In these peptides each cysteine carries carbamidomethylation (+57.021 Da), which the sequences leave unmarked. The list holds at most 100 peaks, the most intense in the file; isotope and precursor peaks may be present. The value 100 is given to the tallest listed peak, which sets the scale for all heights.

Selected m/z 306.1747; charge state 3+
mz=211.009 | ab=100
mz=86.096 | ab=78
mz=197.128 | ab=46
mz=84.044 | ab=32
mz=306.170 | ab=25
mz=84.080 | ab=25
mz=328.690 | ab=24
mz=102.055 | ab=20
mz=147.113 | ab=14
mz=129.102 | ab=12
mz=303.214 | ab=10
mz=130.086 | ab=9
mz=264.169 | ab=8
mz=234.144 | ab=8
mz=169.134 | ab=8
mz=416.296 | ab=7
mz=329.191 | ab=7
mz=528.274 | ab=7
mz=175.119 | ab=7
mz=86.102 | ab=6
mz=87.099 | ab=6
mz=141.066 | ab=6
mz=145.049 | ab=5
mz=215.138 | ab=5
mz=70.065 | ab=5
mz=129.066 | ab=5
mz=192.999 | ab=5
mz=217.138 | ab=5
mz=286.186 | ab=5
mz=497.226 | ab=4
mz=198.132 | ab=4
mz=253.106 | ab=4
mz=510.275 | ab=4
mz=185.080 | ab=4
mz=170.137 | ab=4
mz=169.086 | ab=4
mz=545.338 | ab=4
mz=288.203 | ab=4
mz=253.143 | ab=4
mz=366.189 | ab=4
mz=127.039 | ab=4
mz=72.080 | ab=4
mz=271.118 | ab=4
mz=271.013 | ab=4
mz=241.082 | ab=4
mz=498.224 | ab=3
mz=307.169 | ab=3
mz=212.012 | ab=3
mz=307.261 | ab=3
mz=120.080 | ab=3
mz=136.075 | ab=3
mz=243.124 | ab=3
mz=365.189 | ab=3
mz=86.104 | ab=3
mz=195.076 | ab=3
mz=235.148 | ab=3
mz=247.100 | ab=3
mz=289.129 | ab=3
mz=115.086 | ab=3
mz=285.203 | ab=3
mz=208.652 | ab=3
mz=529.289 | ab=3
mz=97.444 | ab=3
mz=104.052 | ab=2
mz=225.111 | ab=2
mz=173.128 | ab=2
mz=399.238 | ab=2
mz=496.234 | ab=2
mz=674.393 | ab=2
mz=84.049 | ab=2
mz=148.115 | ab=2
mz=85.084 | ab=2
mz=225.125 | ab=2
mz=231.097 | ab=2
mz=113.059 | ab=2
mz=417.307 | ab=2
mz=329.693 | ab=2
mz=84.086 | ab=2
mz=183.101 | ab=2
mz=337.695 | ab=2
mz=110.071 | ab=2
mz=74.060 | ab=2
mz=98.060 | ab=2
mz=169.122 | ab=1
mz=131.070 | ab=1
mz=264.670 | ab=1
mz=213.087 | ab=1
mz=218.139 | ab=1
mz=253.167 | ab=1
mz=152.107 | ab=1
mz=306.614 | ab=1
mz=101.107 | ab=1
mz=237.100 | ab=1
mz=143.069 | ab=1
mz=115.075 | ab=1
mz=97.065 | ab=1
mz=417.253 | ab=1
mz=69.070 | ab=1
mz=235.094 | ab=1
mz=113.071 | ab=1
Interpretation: ELEELRK - more likely than not, 80% / ELEEIRK - less likely, 15%
Explained peaks for the first candidate:
- y1++, 74.060
- Imm-E-H2O, 84.044
- Imm-K-NH3, 84.080
- Imm-K-NH3 M+1, 85.084
- Imm-L/I, 86.096
- Imm-L/I M+1, 87.099
- Imm-K, 101.107
- a1, 102.055
- y1-H2O, 129.102
- y1-NH3, 130.086
- y1, 147.113
- y1 M+1, 148.115
- y3++, 208.652
- a2, 215.138
- b2-H2O, 225.125
- y4-H2O++, 264.169
- y4-H2O++ M+1, 264.670
- y2-H2O, 285.203
- y2-NH3, 286.186
- y2, 303.214
- y5-H2O++, 328.690
- y5-H2O++ M+1, 329.191
- y5-H2O++ M+2, 329.693
- y5++, 337.695
- y3, 416.296
- internal-EELR, 528.274
- y4, 545.338

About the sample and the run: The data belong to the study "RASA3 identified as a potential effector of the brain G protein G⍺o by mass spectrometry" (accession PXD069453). The sample originates from Mus musculus. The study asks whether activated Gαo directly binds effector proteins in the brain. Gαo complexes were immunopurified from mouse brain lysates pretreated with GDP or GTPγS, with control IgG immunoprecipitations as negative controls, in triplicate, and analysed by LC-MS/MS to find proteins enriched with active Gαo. The sample: material: whole brain lysate immunoprecipitate; treatment: anti-Gαo IP, GDP; dose: 100 µM nucleotide; extract: gel plug in-gel tryptic digest. Digestion enzyme: trypsin. Fragmentation by HCD; spectra measured on Q Exactive Plus.